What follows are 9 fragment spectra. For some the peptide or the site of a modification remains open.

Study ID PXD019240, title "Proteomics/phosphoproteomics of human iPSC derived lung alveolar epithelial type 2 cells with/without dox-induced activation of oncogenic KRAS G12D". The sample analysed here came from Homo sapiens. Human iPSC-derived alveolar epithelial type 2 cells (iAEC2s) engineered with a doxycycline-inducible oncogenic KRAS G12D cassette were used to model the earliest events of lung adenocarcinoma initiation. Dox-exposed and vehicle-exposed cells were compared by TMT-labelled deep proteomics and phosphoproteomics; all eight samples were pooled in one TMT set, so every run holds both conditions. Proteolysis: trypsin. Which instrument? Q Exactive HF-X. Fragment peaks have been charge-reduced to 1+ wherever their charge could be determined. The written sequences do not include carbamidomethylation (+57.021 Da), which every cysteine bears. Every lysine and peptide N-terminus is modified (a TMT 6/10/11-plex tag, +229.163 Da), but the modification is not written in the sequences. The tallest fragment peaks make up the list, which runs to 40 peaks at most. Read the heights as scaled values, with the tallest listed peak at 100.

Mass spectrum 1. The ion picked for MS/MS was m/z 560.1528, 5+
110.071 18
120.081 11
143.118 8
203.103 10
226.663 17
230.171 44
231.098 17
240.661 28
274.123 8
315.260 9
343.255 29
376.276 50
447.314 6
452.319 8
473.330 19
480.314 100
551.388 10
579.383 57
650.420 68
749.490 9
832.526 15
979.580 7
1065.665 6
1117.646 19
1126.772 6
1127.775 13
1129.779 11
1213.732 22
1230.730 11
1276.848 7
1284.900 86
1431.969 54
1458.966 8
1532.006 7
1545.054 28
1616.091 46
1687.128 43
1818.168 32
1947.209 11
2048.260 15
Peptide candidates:
- IHVAVTEMAALFPKKPK (near certain)
Assignments:
110.071 18 imm H
120.081 11 imm F
143.118 8 ?
203.103 10 int(TE-28)
226.663 17 ?
230.171 44 whole tag
231.098 17 int(TE)
240.661 28 b2^2
274.123 8 int(MAA)
315.260 9 a1
343.255 29 b1
376.276 50 y1
447.314 6 ?
452.319 8 a2
473.330 19 y2
480.314 100 b2
551.388 10 a3
579.383 57 b3
650.420 68 b4
749.490 9 b5
832.526 15 b6-18
979.580 7 b7
1065.665 6 ?
1117.646 19 ?
1126.772 6 ?
1127.775 13 ?
1129.779 11 ?
1213.732 22 ?
1230.730 11 ?
1276.848 7 ?
1284.900 86 y5
1431.969 54 y6
1458.966 8 ?
1532.006 7 ?
1545.054 28 y7
1616.091 46 y8
1687.128 43 y9
1818.168 32 y10
1947.209 11 y11
2048.260 15 y12

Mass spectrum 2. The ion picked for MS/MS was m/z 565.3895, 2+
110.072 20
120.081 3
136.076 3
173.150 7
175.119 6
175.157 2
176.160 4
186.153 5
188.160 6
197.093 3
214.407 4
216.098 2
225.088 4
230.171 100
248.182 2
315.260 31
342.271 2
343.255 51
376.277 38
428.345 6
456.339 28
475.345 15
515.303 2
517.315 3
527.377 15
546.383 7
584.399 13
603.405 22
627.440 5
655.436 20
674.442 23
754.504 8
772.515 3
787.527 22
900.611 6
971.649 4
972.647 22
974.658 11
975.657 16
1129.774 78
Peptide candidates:
- LLAGAVK (very likely)
Assignments:
110.072 20 ?
120.081 3 ?
136.076 3 ?
173.150 7 ?
175.119 6 ?
175.157 2 ?
176.160 4 ?
186.153 5 ?
188.160 6 ?
197.093 3 ?
214.407 4 ?
216.098 2 ?
225.088 4 ?
230.171 100 whole tag
248.182 2 ?
315.260 31 a1
342.271 2 ?
343.255 51 b1
376.277 38 y1
428.345 6 a2
456.339 28 b2
475.345 15 y2
515.303 2 ?
517.315 3 ?
527.377 15 b3
546.383 7 y3
584.399 13 b4
603.405 22 y4
627.440 5 a5
655.436 20 b5
674.442 23 y5
754.504 8 b6
772.515 3 ?
787.527 22 y6
900.611 6 ?
971.649 4 ?
972.647 22 ?
974.658 11 ?
975.657 16 ?
1129.774 78 precursor

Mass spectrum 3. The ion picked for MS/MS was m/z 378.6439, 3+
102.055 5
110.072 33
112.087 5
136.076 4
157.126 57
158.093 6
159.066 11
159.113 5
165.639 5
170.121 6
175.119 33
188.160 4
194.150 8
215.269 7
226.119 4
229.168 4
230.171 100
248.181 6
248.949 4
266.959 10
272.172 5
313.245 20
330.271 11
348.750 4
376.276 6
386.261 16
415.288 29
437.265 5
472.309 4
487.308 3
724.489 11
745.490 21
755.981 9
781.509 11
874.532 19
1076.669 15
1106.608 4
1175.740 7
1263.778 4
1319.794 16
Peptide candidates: unknown

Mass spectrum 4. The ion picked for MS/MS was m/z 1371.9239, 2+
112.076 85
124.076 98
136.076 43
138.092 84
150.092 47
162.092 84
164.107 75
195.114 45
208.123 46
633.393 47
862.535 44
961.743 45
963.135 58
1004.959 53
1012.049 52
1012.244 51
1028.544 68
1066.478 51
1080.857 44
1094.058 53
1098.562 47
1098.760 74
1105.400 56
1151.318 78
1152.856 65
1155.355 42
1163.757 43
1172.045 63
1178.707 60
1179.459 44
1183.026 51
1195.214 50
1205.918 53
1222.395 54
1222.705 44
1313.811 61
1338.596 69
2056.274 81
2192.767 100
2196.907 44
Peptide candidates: no confident match

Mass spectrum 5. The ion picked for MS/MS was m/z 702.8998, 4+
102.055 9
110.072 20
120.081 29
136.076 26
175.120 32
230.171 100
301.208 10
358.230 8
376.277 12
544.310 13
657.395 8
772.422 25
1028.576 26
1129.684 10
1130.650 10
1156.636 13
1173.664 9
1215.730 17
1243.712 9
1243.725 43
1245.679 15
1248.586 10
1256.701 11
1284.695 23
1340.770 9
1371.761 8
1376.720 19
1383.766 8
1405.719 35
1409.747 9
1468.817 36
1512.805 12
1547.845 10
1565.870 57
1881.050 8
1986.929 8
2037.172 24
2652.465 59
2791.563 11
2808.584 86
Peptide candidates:
- AGWLDKNPPQGSYIYQKR (near certain)
Assignments:
102.055 9 ?
110.072 20 ?
120.081 29 ?
136.076 26 imm Y
175.120 32 y1
230.171 100 whole tag
301.208 10 b1
358.230 8 b2
376.277 12 ?
544.310 13 b3
657.395 8 b4
772.422 25 b5
1028.576 26 ?
1129.684 10 b6
1130.650 10 ?
1156.636 13 ?
1173.664 9 ?
1215.730 17 a7
1243.712 9 y8
1243.725 43 b7
1245.679 15 ?
1248.586 10 ?
1256.701 11 ?
1284.695 23 ?
1340.770 9 b8
1371.761 8 y9
1376.720 19 ?
1383.766 8 ?
1405.719 35 ?
1409.747 9 ?
1468.817 36 y10
1512.805 12 ?
1547.845 10 ?
1565.870 57 ?
1881.050 8 ?
1986.929 8 ?
2037.172 24 y13
2652.465 59 ?
2791.563 11 ?
2808.584 86 precursor

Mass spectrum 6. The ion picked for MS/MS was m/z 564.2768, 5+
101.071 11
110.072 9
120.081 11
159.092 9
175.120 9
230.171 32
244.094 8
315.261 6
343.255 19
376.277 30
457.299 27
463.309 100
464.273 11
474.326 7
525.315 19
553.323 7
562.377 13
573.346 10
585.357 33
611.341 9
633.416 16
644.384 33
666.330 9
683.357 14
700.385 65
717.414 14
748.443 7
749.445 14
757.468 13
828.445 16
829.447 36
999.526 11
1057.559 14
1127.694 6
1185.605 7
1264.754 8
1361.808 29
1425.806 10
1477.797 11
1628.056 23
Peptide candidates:
- WHTGERPFMCTWSYCGKR (toss-up)
Assignments:
101.071 11 ?
110.072 9 imm H
120.081 11 imm F
159.092 9 imm W
175.120 9 y1
230.171 32 whole tag
244.094 8 ?
315.261 6 ?
343.255 19 ?
376.277 30 ?
457.299 27 ?
463.309 100 ?
464.273 11 ?
474.326 7 ?
525.315 19 a2
553.323 7 ?
562.377 13 ?
573.346 10 ?
585.357 33 ?
611.341 9 ?
633.416 16 ?
644.384 33 ?
666.330 9 ?
683.357 14 ?
700.385 65 ?
717.414 14 ?
748.443 7 ?
749.445 14 ?
757.468 13 ?
828.445 16 ?
829.447 36 ?
999.526 11 y6
1057.559 14 ?
1127.694 6 ?
1185.605 7 y7
1264.754 8 ?
1361.808 29 ?
1425.806 10 ?
1477.797 11 ?
1628.056 23 ?

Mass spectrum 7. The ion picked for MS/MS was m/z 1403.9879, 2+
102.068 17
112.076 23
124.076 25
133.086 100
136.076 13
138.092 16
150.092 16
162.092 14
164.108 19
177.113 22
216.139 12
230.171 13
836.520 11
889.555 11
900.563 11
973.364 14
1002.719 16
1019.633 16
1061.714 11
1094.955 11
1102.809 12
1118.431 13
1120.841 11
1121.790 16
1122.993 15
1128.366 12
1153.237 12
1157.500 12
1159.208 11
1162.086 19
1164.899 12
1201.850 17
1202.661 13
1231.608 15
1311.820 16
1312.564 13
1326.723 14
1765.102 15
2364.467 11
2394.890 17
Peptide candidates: unknown

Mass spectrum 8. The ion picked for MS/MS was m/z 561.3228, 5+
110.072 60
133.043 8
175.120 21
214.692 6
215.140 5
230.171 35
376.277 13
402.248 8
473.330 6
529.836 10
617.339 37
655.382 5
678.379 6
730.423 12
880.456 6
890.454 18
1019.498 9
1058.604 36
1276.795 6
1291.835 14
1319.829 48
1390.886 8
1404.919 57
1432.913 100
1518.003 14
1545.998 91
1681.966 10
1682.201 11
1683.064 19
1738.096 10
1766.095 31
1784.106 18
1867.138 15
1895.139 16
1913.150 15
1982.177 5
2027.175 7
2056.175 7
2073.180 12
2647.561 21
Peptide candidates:
- KSKSNSLIHTECLSQVQR (near certain)
Assignments:
110.072 60 imm H
133.043 8 imm C(cam)
175.120 21 y1
214.692 6 ?
215.140 5 ?
230.171 35 whole tag
376.277 13 ?
402.248 8 y3
473.330 6 ?
529.836 10 ?
617.339 37 y5
655.382 5 ?
678.379 6 ?
730.423 12 y6
880.456 6 ?
890.454 18 y7
1019.498 9 y8
1058.604 36 ?
1276.795 6 ?
1291.835 14 a6
1319.829 48 b6
1390.886 8 ?
1404.919 57 a7
1432.913 100 b7
1518.003 14 a8
1545.998 91 b8
1681.966 10 ?
1682.201 11 ?
1683.064 19 b9
1738.096 10 ?
1766.095 31 b10-18
1784.106 18 b10
1867.138 15 ?
1895.139 16 b11-18
1913.150 15 b11
1982.177 5 ?
2027.175 7 ?
2056.175 7 ?
2073.180 12 b12
2647.561 21 ?

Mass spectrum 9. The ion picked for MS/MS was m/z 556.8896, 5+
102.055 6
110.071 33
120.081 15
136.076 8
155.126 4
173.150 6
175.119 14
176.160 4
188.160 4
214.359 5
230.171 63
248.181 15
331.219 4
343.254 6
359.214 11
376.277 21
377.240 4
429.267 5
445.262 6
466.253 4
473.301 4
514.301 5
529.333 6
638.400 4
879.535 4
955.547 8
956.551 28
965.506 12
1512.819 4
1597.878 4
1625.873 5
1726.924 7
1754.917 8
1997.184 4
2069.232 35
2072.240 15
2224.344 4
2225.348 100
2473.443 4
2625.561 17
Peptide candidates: no reliable match